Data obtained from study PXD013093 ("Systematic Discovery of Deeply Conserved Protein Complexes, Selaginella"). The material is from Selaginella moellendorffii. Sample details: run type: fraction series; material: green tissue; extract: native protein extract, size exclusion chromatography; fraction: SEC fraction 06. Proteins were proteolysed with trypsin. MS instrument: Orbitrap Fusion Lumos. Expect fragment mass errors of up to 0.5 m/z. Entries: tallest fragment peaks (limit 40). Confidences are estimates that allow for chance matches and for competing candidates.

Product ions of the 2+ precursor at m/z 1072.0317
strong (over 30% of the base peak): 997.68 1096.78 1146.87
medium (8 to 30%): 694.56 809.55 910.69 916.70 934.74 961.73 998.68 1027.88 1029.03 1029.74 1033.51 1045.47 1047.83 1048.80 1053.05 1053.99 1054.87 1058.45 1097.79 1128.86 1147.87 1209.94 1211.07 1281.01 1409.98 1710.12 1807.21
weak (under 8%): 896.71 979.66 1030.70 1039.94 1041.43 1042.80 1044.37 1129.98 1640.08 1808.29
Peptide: GILGYTEEALVSTDFIGDSR [almost certain, 99%]
Monoisotopic mass: 2142.0481 Da; Intensity explained: 75%; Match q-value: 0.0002; Taxon: Selaginella moellendorffii; Measured neutral mass: 2142.049 Da
Labelled peaks: 694.56 y6; 809.55 y7; 910.69 y8; 997.68 y9; 1096.78 y10; 1209.94 y11; 1281.01 y12; 1409.98 y13; 1640.08 y15; 934.74 b9; 1047.83 b10; 1146.87 b11; 1710.12 b16; 979.66 y9-18; 916.70 b9-18; 1029.74 b10-18; 1128.86 b11-18; 998.68 y9 M+1; 1030.70 b10-18 M+1; 1048.80 b10 M+1; 1097.79 y10 M+1; 1129.98 b11-18 M+1; 1147.87 b11 M+1; 1211.07 y11 M+1